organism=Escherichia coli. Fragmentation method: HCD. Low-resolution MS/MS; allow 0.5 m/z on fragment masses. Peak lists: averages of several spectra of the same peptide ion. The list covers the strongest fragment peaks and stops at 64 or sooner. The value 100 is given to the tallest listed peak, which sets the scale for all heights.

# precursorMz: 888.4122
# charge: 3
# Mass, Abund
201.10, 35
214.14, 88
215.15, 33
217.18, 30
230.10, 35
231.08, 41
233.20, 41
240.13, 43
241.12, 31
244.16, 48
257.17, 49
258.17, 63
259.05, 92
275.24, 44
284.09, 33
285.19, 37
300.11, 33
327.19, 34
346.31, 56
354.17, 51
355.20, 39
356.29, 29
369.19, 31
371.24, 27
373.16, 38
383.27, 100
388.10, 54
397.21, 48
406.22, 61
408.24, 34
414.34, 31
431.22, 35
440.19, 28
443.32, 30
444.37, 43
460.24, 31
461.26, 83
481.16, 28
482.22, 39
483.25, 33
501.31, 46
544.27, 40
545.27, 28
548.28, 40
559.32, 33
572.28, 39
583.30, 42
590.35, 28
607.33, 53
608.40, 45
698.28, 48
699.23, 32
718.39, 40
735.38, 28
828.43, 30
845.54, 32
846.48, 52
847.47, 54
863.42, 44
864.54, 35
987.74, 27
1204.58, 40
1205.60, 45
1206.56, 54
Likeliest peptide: EEFLADNPGIDAEDANVQQFNAQK
Match probability: 0.55
Lower-ranked matches: EEFLADN(+0.98)PGIDAENANVQQFNAQK [0.20]; EEFLADNPGIDAEN(+0.98)ANVQQFNAQK [0.10]; EEFLADNPGIDAENAN(+0.98)VQQFNAQK [0.10]
Assigned peaks, assuming the first: 275.24 (y2) | 346.31 (y3) | 460.24 (y4) | 607.33 (y5) | 735.38 (y6) | 863.42 (y7) | 259.05 (b2) | 406.22 (b3) | 590.35 (b5) | 257.17 (y2-H2O) | 501.31 (b4-H2O) | 231.08 (a2)